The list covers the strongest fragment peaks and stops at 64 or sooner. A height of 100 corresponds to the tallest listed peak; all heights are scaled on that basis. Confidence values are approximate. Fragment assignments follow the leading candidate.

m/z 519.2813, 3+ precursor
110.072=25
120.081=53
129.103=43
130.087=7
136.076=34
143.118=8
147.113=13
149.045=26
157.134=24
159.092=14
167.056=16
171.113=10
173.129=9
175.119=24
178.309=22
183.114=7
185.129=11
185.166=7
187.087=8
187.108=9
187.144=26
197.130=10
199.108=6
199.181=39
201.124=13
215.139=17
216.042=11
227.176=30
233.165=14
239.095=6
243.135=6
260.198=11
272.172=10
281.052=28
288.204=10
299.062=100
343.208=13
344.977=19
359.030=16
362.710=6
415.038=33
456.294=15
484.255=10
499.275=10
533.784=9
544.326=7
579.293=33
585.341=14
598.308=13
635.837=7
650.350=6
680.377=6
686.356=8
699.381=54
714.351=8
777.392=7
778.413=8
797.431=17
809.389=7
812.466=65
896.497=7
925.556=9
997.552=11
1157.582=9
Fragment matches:
175.12 → y1
288.20 → y2
797.43 → y6
896.50 → y7
997.55 → y8
499.28 → y8^2+
1157.58 → y9
579.29 → y9^2+
635.84 → y10^2+
686.36 → y11^2+
185.13 → b2
157.13 → a2
110.07 → imm H
Suggested sequence: ALTIC[+57.0215]TVSD[+57.0215]HILR
Probability correct: 40%
Lower-ranked matches: ALTIC[+57.0215]TVSDH[+57.0215]ILR (confidence 35%)
These differ only in where the modification sits.
Precursor neutral mass: 1554.822 Da

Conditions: The protein sample was treated with trypsin for digestion. Fragmentation was carried out by HCD, with Orbitrap Fusion Lumos as the instrument.